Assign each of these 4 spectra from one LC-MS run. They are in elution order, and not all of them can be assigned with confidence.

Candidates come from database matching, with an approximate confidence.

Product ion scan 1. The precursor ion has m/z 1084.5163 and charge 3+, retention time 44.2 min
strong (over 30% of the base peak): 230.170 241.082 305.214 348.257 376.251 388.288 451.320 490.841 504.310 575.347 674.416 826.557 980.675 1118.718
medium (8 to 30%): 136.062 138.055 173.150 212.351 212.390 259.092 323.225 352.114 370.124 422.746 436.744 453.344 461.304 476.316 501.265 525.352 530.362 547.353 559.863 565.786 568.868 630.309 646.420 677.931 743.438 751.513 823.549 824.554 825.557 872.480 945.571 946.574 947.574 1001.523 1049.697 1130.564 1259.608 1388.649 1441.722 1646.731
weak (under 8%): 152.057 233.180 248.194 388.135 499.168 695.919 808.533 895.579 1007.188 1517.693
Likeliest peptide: [+304.2071]-AQAVS[+79.9663]EEEEEEEGQSSS[+79.9663]PK[+304.2071]K[+304.2071] picked at isotope +1, 95%
From protein: ATP-dependent RNA helicase DDX24 (Ddx24, Q9ESV0)
Identified fragments:
575.347 b3
504.310 b2
490.841 y3^2
376.251 b1
451.320 y1
305.214 intact tag
674.416 b4
980.675 y3
348.257 a1
241.082 int EE-H2O
1001.523 b7-H3PO4
743.438 b5-H3PO4
872.480 b6-H3PO4
530.362 int PK[+304.2071]
547.353 a3
1130.564 b8-H3PO4
259.092 int EE
1259.608 b9-H3PO4
525.352 y4-H3PO4^2
370.124 int EEE-H2O
476.316 a2
1049.697 y4-H3PO4
1388.649 b10-H3PO4
646.420 a4
568.868 y5-H3PO4^2
1646.731 b12-H3PO4
388.135 int EEE
1517.693 b11-H3PO4

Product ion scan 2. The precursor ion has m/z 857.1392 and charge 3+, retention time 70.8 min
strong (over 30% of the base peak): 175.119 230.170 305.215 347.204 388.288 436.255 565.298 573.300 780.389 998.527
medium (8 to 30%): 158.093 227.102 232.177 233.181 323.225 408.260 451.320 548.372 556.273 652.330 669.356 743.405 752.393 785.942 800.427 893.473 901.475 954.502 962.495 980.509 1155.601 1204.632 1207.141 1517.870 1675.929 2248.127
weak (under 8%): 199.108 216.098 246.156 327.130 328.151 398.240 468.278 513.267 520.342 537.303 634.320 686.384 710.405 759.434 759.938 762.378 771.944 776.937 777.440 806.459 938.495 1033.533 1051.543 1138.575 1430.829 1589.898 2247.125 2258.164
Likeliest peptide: [+304.2071]-YVETPRVHISSVRSGYSTAR, 20%; alternatively [+304.2071]-TPAQYDASELK[+304.2071]ASM[+15.9949]K[+304.2071] picked at isotope +1, 10%; alternatively other, 70%
Identified fragments (best match):
305.215 intact tag
175.119 y1
347.204 y3
158.093 y1-NH3
246.156 y2
468.278 b1

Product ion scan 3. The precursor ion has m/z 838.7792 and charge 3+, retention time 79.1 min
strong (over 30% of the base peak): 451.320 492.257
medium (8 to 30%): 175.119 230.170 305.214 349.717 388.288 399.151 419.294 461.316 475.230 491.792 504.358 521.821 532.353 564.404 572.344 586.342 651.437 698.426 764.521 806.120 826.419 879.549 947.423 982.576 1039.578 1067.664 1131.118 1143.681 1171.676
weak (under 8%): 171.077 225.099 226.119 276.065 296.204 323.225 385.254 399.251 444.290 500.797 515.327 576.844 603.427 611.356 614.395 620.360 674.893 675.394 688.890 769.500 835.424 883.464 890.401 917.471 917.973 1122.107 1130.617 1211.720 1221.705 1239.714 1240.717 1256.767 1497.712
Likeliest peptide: [+304.2071]-RAPS[+79.9663]VANIGSHC[+57.0215]DLSLK[+304.2071] picked at isotope +1, 99%
From protein: Filamin-A (Flna, Q8BTM8)
Identified fragments:
451.320 y1
651.437 y3
564.404 y2
461.316 b1
764.521 y4
826.419 b13-H3PO4^2
305.214 intact tag
698.426 b4-H3PO4
491.792 b7-H3PO4^2
879.549 y5
1039.578 y6
504.358 a2
982.576 b7-H3PO4
532.353 b2
349.717 b4-H3PO4^2
576.844 b9-H3PO4^2
620.360 b10-H3PO4^2
688.890 b11-H3PO4^2
515.327 b2-NH3
1240.717 b10-H3PO4 13C
1239.714 b10-H3PO4
399.251 b5-H3PO4^2

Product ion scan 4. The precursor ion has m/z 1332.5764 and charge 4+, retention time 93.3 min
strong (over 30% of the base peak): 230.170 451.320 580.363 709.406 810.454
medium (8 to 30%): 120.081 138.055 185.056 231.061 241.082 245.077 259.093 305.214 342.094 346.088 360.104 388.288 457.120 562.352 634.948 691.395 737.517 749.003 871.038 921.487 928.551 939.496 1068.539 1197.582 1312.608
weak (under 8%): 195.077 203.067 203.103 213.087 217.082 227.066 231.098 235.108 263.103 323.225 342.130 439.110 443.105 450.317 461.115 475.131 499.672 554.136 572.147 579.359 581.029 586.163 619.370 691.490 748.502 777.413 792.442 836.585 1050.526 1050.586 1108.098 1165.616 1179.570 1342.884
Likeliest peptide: [+304.2071]-K[+304.2071]VK[+304.2071]LDEDDEDDDEDDEDDEDDDDDDFDEEETEEK[+304.2071] picked at isotope +1, 99%
From protein: Nucleophosmin (Npm1, Q61937)
Identified fragments:
451.320 y1
580.363 y2
810.454 y4
709.406 y3
749.003 b5^2
939.496 y5
305.214 intact tag
562.352 y2-H2O
737.517 b1
245.077 int DE
928.551 b8^2
871.038 b7^2
691.395 y3-H2O
241.082 int EE-H2O
120.081 immonium F
1068.539 y6
921.487 y5-H2O
231.061 int DD
634.948 b3^2
346.088 int DDD
259.093 int EE
342.094 int DED-H2O
1312.608 y8
1197.582 y7
360.104 int DED
1179.570 y7-H2O
499.672 b5^3
213.087 int ET-H2O
475.131 int DEDD
1165.616 b12^2
1050.526 y6-H2O
461.115 int DDDD
1050.586 b10^2
691.490 b4^2
203.067 int DD-CO
217.082 int DE-CO
263.103 int DF
1108.098 b11^2
231.098 int ET
235.108 int DF-CO
227.066 int DE-H2O
792.442 y4-H2O
619.370 b8^3
203.103 int ET-CO
836.585 b2
581.029 b7^3
777.413 b12^3

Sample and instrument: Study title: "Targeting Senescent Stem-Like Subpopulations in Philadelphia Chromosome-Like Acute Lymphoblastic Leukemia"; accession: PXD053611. The sample analysed here came from Mus musculus. Cells were lysed, digested, desalted and labelled with TMT16, then pooled. The pool was separated by high-pH HPLC into 40 fractions concatenated to 20. Phosphopeptides were enriched with TiO2 and analysed on a Q Exactive HF. Conditions of this sample: run type: fraction series; material: leukemia cells from xenograft; health: CRLF2-rearranged Ph-like B-cell acute lymphoblastic leukemia; treatment: ruxolitinib in vivo; extract: TiO2 phosphopeptide enrichment; mixed channels: ruxolitinib 0, 3, 7, 28, 56 days in two xenograft models; fraction: 19. Cleaved with trypsin. Data were collected with HCD fragmentation on Q Exactive HF.